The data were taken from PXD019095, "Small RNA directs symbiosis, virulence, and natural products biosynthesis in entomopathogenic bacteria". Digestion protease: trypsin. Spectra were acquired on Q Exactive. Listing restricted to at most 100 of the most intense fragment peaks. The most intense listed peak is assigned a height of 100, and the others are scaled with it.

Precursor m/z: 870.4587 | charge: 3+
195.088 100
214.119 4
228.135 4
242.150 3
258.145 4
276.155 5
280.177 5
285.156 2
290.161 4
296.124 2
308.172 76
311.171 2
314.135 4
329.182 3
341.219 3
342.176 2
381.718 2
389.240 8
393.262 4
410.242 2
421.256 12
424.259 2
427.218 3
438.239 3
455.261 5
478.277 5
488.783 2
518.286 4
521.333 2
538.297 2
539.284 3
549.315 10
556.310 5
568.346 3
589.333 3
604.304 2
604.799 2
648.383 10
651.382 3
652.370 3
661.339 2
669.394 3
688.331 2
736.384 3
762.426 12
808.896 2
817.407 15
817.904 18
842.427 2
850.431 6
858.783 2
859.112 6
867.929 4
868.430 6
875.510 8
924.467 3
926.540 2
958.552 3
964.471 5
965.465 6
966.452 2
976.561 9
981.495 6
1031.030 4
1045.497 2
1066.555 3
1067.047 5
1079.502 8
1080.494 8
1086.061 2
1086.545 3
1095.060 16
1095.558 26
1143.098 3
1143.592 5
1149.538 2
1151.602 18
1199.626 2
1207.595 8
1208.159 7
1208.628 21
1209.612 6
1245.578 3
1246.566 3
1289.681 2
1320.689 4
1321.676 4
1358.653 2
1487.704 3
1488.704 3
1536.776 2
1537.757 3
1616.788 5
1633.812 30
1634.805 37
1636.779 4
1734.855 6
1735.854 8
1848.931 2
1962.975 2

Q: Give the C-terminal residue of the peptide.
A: K, lysine.

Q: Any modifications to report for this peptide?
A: No modifications to list.

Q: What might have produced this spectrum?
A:
* GHIIGAVNLTPSEIKDNNFAELEK	99%

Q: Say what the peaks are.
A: 195.088: b2; 308.172: b3; 1634.805: y14 13C; 1633.812: y14; 1095.558: y20 2+ 13C; 1151.602: y21 2+; 817.904: y14 2+ 13C; 1095.060: y20 2+; 817.407: y14 2+; 421.256: b4; 762.426: b8; 549.315: b6; 648.383: b7; 976.561: b10; 1080.494: y9 13C; 1735.854: y15 13C; 875.510: b9; 1079.502: y9; 389.240: y3; 1207.595: y10; 1734.855: y15; 850.431: y7; 868.430: y15 2+ 13C; 981.495: y17 2+; 965.465: y8 13C; 478.277: b5; 1067.047: y19 2+ 13C; 964.471: y8; 276.155: y2; 280.177: a3; 1616.788: y14-NH3; 1031.030: y18 2+; 258.145: y2-H2O; 1321.676: y11 13C; 214.119: int(VN); 518.286: y4; 314.135: int(PSE); 867.929: y15 2+; 228.135: int(NL); 290.161: b3-H2O; 393.262: a4; 1320.689: y11; 958.552: b10-H2O; 736.384: y6; 1086.545: y20-NH3 2+; 1066.555: y19 2+; 924.467: y16 2+; 242.150: int(IGA); 329.182: int(NLT); 427.218: int(PSEI); 341.219: int(IGAV); 296.124: int(PSE-H2O); 488.783: b10 2+; 604.799: y10 2+ 13C; 604.304: y10 2+; 342.176: int(GAVN); 311.171: int(NLT-H2O); 285.156: int(AVN); 1086.061: y20-H2O 2+; 1199.626: y22-NH3 2+; 1289.681: b13; 381.718: b8 2+; 808.896: y14-NH3 2+

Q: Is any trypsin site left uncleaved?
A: The enzyme failed to cut after K15, giving a count of 1.

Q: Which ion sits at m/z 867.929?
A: m/z 867.929 is due to y15 2+, that is, the last 15 residues (TPSEIKDNNFAELEK), charge 2+.